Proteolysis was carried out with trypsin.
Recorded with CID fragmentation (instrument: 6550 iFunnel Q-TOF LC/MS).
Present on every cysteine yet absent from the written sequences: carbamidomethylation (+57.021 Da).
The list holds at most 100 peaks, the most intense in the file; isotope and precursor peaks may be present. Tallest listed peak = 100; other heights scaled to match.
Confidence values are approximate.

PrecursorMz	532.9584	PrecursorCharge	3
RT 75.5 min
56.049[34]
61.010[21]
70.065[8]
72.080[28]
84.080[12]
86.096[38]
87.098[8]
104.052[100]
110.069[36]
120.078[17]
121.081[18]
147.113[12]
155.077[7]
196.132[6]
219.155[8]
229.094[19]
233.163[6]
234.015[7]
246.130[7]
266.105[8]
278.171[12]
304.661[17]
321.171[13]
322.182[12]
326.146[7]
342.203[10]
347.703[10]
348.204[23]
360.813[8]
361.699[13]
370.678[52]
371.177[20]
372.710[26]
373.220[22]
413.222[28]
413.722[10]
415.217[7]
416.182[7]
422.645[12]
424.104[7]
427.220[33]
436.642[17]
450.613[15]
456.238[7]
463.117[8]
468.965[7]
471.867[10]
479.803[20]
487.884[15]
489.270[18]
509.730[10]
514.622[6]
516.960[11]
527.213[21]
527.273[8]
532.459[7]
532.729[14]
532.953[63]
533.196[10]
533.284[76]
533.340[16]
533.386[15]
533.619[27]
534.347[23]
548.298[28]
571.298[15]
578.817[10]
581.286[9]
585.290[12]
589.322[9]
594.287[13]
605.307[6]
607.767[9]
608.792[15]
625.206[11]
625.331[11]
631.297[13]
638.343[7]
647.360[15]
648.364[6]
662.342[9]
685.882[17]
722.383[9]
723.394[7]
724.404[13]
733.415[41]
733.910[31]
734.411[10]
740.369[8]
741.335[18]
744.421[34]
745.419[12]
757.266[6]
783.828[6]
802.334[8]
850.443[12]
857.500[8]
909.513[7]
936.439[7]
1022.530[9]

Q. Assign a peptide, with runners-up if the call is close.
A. MPNLHFLPVNLSSK
How sure: 0.99

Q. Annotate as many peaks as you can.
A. 70.065 [imm P], 72.080 [imm V], 84.080 [imm K-NH3], 86.096 [imm L/I], 87.098 [imm L/I 13C], 104.052 [imm M], 110.069 [imm H], 120.078 [imm F], 147.113 [y1], 321.171 [y3], 370.678 [b6++], 371.177 [b6++ 13C], 372.710 [y7++], 427.220 [b7++], 489.270 [y13+++], 527.273 [p-NH3+++], 532.953 [p+++], 533.284 [p+++ 13C], 533.619 [p+++ 13C2], 548.298 [y5], 647.360 [y6], 648.364 [y6 13C], 724.404 [y13-H2O++], 733.415 [y13++], 733.910 [y13++ 13C], 734.411 [y13++ 13C2], 740.369 [b6], 744.421 [y7], 745.419 [y7 13C], 857.500 [y8]